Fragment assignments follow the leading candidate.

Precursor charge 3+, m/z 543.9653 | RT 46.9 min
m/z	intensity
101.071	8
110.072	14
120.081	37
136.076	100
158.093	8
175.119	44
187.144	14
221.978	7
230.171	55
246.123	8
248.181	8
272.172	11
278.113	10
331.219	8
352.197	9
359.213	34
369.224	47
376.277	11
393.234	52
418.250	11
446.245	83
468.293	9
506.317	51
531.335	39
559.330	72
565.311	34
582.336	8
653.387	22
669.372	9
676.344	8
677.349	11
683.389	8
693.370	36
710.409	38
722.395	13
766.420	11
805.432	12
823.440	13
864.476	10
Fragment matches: y1 (175.119), y2 (272.172), y3 (369.224), y4 (468.293), y5 (582.336), y6 (669.372), y7 (766.420), y8 (823.440), b1 (393.234), b2 (506.317), b3 (653.387), b4 (710.409), b6 (864.476), y1-NH3 (158.093), y3-NH3 (352.197), y5-NH3 (565.311), y8-H2O (805.432), Imm-F (120.081), Imm-Y (136.076), whole tag (230.171)
Candidate: (+229.16)-YLFGPGPSNVPPR
Estimated probability: 99%
Monoisotopic mass: 1628.8878 Da
Mass error: -8.4 ppm
Intensity explained: 59%
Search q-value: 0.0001
Measured neutral mass: 1628.874 Da

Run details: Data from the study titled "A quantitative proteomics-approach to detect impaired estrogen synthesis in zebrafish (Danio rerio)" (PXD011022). The sample analysed here came from Danio rerio. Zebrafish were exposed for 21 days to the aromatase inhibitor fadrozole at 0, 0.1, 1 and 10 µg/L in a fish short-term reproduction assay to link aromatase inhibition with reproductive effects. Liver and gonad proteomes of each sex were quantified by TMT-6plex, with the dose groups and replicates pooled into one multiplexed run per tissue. The sample: material: liver; time: 21 days exposure. The proteins underwent trypsin digestion. Spectrometer: Q Exactive.